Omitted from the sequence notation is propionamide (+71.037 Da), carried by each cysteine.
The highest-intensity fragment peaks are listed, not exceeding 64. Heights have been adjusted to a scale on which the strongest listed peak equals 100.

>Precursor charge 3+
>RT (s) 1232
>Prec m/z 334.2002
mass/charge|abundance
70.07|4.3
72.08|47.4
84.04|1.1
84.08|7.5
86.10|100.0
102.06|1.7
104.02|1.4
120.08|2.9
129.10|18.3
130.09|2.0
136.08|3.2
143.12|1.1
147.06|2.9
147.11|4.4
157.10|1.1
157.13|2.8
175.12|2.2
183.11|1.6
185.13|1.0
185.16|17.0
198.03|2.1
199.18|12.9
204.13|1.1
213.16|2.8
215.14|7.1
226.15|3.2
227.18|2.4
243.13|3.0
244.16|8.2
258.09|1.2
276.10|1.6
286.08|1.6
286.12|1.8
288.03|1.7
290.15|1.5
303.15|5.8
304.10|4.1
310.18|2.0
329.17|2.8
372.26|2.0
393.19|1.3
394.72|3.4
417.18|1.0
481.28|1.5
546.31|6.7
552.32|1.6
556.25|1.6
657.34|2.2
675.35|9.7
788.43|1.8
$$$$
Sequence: VIIECKPK
Confidence in the match: 0.99
Matched intensity: 88% | Cleavages seen: 6 of 7 | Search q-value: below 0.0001 | Protein match: Contactin-1 (CNTN1, Q12860) | Residues: 432-439 | Measured neutral mass: 999.579 Da | Order not shown by the fragments: V1-I2
Fragment matches:
86.10,immonium L/I
72.08,immonium V
129.10,y1-H2O
185.16,a2
199.18,int. II-CO
675.35,y5
244.16,y2
84.08,immonium K-NH3
215.14,int. IE-CO
546.31,y4
303.15,int. CK
147.11,y1
70.07,immonium P
304.10,int. EC
394.72,y6++
226.15,y2-H2O
243.13,int. IE
213.16,b2
329.17,y5-H2O++
227.18,int. II
657.34,y5-H2O
130.09,y1-NH3
372.26,y3
788.43,y6
102.06,immonium E
286.08,int. EC-H2O
276.10,int. EC-CO
84.04,immonium E-H2O
417.18,int. IEC

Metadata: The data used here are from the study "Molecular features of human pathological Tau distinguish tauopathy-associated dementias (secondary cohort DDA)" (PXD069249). Sampled organism(s): Homo sapiens. Peptides were generated by digestion with trypsin. Instrument and fragmentation method: Q Exactive HF, HCD.